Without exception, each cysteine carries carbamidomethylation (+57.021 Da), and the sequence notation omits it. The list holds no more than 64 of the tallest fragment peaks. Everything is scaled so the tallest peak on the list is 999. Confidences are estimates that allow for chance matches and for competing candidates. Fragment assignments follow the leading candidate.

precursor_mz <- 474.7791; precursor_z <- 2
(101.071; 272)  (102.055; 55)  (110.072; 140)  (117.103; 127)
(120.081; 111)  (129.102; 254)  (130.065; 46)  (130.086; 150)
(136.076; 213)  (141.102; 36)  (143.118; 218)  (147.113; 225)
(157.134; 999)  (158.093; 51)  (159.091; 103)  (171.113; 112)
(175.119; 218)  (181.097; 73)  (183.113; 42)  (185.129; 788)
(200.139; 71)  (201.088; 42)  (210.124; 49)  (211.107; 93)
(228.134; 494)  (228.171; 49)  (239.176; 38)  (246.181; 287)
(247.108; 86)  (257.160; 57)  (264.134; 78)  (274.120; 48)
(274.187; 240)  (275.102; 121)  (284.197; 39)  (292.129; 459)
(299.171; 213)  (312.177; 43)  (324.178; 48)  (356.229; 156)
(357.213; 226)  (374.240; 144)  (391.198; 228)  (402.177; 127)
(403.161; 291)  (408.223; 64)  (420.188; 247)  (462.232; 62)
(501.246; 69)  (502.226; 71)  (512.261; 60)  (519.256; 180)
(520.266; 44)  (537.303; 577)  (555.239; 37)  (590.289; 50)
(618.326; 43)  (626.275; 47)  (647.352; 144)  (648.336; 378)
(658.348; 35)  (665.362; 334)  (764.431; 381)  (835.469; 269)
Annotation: 147.113 (y1 +K), 246.181 (y2 +V), 374.240 (y3 +Q), 537.303 (y4 +Y), 665.362 (y5 +Q), 764.431 (y6 +V), 835.469 (y7 +A), 185.129 (b2 +LA), 284.197 (b3 +V), 129.102 (y1-H2O), 130.086 (y1-NH3), 228.171 (y2-H2O), 356.229 (y3-H2O), 357.213 (y3-NH3), 648.336 (y5-NH3), 157.134 (a2), 143.118 (int(AV-CO)), 171.113 (int(AV)), 200.139 (int(VQ-CO)), 228.134 (int(VQ)), 264.134 (int(QY-CO)), 292.129 (int(QY)), 299.171 (int(AVQ)), 391.198 (int(VQY)), 420.188 (int(QYQ)), 462.232 (int(AVQY)), 519.256 (int(VQYQ)), 101.071 (imm. Q), 136.076 (imm. Y)
Top hit: LAVQYQVK
Confidence: secure, 99%
Modified residues: none
Chemical formula: C44H73N11O12
Theoretical neutral mass: 947.5440 Da
Share of listed intensity explained: 73%
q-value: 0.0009

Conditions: Biological source: Methylomonas sp. Sample details: strain: DH-1; material: cells; medium: nitrate mineral salts medium with 20% methane. Proteins were subjected to digestion with trypsin. The instrument was Q Exactive Plus, and the fragmentation method was HCD.